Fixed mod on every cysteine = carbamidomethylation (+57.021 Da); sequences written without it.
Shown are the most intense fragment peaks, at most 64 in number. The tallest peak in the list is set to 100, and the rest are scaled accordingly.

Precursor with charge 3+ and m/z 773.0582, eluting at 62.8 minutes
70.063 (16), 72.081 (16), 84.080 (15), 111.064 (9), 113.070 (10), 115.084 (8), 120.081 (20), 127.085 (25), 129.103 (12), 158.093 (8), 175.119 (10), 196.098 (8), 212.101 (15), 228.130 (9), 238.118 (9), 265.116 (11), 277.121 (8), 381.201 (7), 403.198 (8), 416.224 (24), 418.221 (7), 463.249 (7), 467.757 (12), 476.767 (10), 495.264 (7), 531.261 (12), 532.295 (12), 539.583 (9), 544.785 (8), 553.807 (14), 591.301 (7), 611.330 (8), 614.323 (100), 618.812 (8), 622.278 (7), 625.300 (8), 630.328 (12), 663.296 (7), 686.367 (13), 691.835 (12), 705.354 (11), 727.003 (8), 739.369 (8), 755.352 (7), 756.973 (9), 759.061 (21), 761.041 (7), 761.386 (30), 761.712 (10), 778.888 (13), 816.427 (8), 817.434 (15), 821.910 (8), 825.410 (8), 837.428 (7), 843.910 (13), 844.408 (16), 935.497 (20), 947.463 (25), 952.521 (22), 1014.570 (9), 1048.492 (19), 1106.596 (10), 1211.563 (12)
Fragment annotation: Imm-P = 70.063, Imm-V = 72.081, Imm-F = 120.081, y1-NH3 = 158.093, y1 = 175.119, b3-H2O = 212.101, int(YT) = 265.116, y7(2+) = 381.201, y4 = 416.224, b11-H2O(2+) = 544.785, b11(2+) = 553.807, y6 = 614.323, y12(2+) = 691.835, b14-H2O(2+) = 705.354, y7 = 761.386, b15(2+) = 778.888, b16-NH3(2+) = 843.910, b16-NH3(2+) M+1 = 844.408, b10 = 935.497, y9 = 947.463, y10 = 1048.492, b11 = 1106.596, y11 = 1211.563
Proposed sequence: GTAHLGTPTVK(carb)YTGEFPTPSGR
Confidence in the match: weak
Observed mass: 2316.153 Da

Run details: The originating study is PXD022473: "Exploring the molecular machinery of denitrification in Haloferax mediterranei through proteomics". Derived from Haloferax mediterranei ATCC 33500. Sample details: strain: R-4 (ATCC 33500); material: membrane fraction (detergent micelles); genotype: wild type; treatment: anaerobic with 50 mM nitrate (denitrifying); time: 6 days anaerobic incubation; medium: 20% salt water with 0.5% yeast extract; extract: Triton X-100 solubilised membrane proteins; method: reversed-phase peptide LC, positive ESI QTOF, Auto MS/MS. Protein cleavage by trypsin. The spectra were recorded with CID fragmentation.